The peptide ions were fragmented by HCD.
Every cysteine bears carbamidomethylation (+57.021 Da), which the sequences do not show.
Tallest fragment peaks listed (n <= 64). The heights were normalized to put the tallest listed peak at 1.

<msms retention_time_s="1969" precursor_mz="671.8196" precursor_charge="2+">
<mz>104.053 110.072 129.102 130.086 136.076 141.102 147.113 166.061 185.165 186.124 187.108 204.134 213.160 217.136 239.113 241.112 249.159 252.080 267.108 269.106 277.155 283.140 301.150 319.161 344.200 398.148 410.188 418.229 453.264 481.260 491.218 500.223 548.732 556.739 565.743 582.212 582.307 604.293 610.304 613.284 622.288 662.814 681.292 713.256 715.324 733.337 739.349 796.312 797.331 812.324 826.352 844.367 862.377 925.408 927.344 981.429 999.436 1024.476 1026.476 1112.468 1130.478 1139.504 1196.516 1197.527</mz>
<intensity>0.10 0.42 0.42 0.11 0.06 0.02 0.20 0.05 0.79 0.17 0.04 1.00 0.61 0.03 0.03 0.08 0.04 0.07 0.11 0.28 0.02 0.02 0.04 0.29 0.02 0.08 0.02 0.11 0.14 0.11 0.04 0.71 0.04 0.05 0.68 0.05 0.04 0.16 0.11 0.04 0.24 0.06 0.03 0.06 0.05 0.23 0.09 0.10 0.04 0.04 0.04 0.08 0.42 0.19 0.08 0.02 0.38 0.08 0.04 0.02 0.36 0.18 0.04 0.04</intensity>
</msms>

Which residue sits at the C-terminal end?
It is lysine (K).

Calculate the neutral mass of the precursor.
1341.625 Da, found by subtracting 1.00728 from the m/z and multiplying the difference by 2.

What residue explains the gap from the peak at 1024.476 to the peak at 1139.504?
The spacing of 115.028 matches aspartate (D), whose residue mass is 115.027.

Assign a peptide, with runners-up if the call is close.
VIMHEEGEVDGK (prob. 99%)

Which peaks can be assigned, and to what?
Imm-M 104.053 | Imm-H 110.072 | y1-H2O 129.102 | y1-NH3 130.086 | y1 147.113 | a2 185.165 | y2-H2O 186.124 | y2-NH3 187.108 | y2 204.134 | b2 213.160 | internal HE-CO 239.113 | internal MH-CO 241.112 | internal HE 267.108 | internal MH 269.106 | y3-H2O 301.150 | y3 319.161 | b3 344.200 | internal MHE 398.148 | y4 418.229 | a4 453.264 | b4 481.260 | y9-H2O++ 491.218 | y9++ 500.223 | y10-H2O++ 556.739 | y10++ 565.743 | a5 582.307 | y6 604.293 | b5 610.304 | y11-H2O++ 613.284 | y11++ 622.288 | precursor-H2O++ 662.814 | y7-H2O 715.324 | y7 733.337 | b6 739.349 | y8-H2O 844.367 | y8 862.377 | b8 925.408 | y9-H2O 981.429 | y9 999.436 | b9 1024.476 | y10-H2O 1112.468 | y10 1130.478 | b10 1139.504 | b11 1196.516 | b11 isotope 1197.527

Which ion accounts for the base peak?
The peak at m/z 204.134 comes from y2, that is, the last 2 residues (GK), charge 1+.